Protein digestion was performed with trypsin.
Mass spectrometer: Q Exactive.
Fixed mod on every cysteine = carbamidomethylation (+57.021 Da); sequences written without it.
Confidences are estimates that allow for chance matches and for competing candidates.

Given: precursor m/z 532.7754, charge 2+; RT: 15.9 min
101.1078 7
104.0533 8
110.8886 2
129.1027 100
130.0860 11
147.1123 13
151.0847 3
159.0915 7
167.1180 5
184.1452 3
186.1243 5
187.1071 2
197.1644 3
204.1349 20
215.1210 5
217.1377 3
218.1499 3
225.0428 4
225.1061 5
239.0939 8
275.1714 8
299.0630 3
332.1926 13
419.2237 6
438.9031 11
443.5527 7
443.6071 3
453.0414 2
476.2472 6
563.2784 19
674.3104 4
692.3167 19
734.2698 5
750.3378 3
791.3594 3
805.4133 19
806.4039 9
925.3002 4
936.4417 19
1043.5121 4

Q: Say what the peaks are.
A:
y1 +K	147.11
y2 +G	204.13
y3 +A	275.17
y4 +G	332.19
y5 +S	419.22
y6 +G	476.25
y7 +S	563.28
y8 +E	692.32
y9 +I	805.41
y10 +M	936.44
y1-H2O	129.10
y1-NH3	130.09
y2-H2O	186.12
y2-NH3	187.11
y8-H2O	674.31
a1	101.11
imm(M)	104.05

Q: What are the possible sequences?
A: KMIESGSGAGK
Confidence: 99%

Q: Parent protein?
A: Putative K(+)-stimulated pyrophosphate-energized sodium pump (hppA, A0AA87NN75, Treponema medium), residues 633 to 643.

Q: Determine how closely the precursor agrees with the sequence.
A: Compared with the calculated m/z (532.7739), the error amounts to +2.9 ppm.

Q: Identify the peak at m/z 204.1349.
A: m/z 204.1349 represents y2, namely the last 2 residues (GK), charge 1+.